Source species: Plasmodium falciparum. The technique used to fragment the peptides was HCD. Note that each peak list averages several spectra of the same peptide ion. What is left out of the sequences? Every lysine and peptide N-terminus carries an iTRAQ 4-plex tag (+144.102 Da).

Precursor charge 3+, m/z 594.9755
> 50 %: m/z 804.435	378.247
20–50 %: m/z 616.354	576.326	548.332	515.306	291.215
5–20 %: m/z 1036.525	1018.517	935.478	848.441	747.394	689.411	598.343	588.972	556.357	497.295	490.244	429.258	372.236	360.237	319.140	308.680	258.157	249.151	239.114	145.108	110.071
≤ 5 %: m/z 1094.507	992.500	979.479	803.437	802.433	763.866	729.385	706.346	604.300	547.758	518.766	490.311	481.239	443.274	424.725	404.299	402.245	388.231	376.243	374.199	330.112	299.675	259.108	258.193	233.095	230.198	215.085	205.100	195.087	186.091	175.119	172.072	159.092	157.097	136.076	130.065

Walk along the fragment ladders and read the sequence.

Charge 3+ and m/z 594.9755 put the neutral mass of the precursor at 1781.905 Da.

Series: y; read from: C-terminus; start: water plus a proton (19.018):
y1 291.215: +272.197 = K(+144.10)
y2 378.247: +87.032 = S
y3 515.306: +137.059 = H
y4 616.354: +101.048 = T
y5 747.394: +131.040 = M
y6 848.441: +101.047 = T
y7 979.479: +131.038 = M
y8 1094.507: +115.028 = D
Final y -> MH+: 688.40 = an unresolved gap

With a proton (1.007) as the starting point, the b ladder from the N-terminus reads:
b1 258.193: +257.186 = L/I with the terminal +144.10
b2 372.236: +114.043 = N
b3 429.258: +57.022 = G
b4 576.326: +147.068 = F
b5 689.411: +113.085 = L/I
b6 804.435: +115.024 = D
b7 935.478: +131.043 = M
b8 1036.525: +101.047 = T

The peptide that matches is INGFLDMTMTHSK, with a calculated mass of 1781.905 Da. Telling L from I takes more than these masses.

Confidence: 0.99
Fragment matches: 378.247 -> y2, 804.435 -> b6, 515.306 -> y3, 576.326 -> b4, 616.354 -> y4, 291.215 -> y1, 548.332 -> a4, 110.071 -> imm H, 689.411 -> b5, 747.394 -> y5, 258.157 -> y3++, 429.258 -> b3, 145.108 -> whole tag, 588.972 -> p-H2O+++, 848.441 -> y6, 935.478 -> b7, 497.295 -> y3-H2O, 319.140 -> internal NGF, 308.680 -> y4++, 360.237 -> y2-H2O, 1018.517 -> b8-H2O, 490.244 -> y7++, 372.236 -> b2, 1036.525 -> b8, 249.151 -> y3-H2O++, 239.114 -> internal TH, 598.343 -> y4-H2O, 258.193 -> b1, 706.346 -> y11++, 172.072 -> internal NG, 233.095 -> internal MT, 205.100 -> internal GF, 230.198 -> a1, 424.725 -> y6++, 1094.507 -> y8, 481.239 -> y7-H2O++, 979.479 -> y7, 604.300 -> y9++, 729.385 -> y5-H2O, 299.675 -> y4-H2O++, 215.085 -> internal MT-H2O, 374.199 -> y5++, 547.758 -> y8++